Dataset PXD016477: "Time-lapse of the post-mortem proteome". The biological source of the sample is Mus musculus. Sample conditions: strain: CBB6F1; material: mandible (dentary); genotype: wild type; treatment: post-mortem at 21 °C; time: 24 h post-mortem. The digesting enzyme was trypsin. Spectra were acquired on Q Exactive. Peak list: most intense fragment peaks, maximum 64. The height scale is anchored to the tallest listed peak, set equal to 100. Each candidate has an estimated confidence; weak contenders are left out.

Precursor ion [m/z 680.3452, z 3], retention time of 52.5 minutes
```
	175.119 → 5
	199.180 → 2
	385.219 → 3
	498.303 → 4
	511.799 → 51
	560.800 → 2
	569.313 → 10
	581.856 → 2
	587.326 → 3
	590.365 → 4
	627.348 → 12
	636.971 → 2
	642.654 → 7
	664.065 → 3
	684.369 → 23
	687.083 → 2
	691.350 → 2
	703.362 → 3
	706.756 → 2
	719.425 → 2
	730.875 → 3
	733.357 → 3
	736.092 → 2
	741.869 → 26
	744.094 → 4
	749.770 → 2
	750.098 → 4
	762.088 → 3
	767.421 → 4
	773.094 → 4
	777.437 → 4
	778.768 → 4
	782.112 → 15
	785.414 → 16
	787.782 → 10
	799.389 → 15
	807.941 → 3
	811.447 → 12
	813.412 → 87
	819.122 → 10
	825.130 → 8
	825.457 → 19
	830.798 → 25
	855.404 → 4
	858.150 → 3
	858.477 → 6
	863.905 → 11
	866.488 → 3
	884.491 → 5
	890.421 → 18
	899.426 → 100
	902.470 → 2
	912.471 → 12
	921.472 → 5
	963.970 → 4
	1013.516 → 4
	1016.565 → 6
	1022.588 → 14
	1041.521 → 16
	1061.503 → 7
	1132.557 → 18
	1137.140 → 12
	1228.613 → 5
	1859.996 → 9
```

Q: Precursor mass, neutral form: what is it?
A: With 1.00728 as the proton mass, (m/z − 1.00728) × 3 = 2038.014 Da.

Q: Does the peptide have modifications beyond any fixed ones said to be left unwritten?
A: Yes, modified as follows: deamidation on N9.

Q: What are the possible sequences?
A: IKAEDSEEN[Deamidated]GVFKYRPR (99%)

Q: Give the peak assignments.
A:
- 899.426: y15^2+
- 511.799: y8^2+
- 741.869: y12^2+
- 890.421: y15-H2O^2+
- 799.389: y13^2+
- 1022.588: y8
- 863.905: y14^2+
- 569.313: y9^2+
- 642.654: y16^3+
- 175.119: y1
- 733.357: y12-NH3^2+
- 560.800: y9-NH3^2+
- 719.425: y5